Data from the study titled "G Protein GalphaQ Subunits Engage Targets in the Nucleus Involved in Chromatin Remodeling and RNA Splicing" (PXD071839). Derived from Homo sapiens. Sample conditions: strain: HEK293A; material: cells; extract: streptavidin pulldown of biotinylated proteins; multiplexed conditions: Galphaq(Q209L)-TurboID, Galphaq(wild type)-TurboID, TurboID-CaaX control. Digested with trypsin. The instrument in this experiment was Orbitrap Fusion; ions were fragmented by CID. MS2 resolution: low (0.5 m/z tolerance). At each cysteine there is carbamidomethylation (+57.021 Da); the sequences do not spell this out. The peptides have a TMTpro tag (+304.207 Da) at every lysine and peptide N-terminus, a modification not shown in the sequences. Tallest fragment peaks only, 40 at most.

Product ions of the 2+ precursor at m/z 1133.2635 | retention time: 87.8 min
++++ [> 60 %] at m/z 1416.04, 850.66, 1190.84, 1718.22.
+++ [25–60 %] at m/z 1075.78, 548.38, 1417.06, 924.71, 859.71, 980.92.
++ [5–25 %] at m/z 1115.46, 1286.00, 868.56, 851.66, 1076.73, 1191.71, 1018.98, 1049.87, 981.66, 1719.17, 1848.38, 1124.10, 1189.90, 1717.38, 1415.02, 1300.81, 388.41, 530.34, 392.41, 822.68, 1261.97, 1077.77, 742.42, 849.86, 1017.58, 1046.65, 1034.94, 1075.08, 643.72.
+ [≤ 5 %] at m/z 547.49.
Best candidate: LKPGAPLKPK 99%
Calculated mass: 2264.5090 Da
Precursor mass error: +1.5 ppm
Matched intensity: 80%
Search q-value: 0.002
Protein: Filamin-B (FLNB, O75369)
Position in protein: 242-251
Organism: Homo sapiens
Order not fixed by the main ion series: P3-G4, P6-L7, P9-K10
Interpreted peaks: {"y2": 548.38, "y3": 980.92, "y5": 1190.84, "y6": 1261.97, "y8": 1416.04, "y9": 1848.38, "y9(2+)": 924.71, "b2": 850.66, "b5": 1075.78, "b7": 1286.00, "b7(2+)": 643.72, "b8": 1718.22, "b8(2+)": 859.71, "y2-18": 530.34, "y7-18": 1300.81, "a2": 822.68, "prec-18(2+)": 1124.10, "b2 isotope": 851.66, "b5 isotope": 1076.73, "y5 isotope": 1191.71, "y8 isotope": 1417.06, "b8 isotope": 1719.17}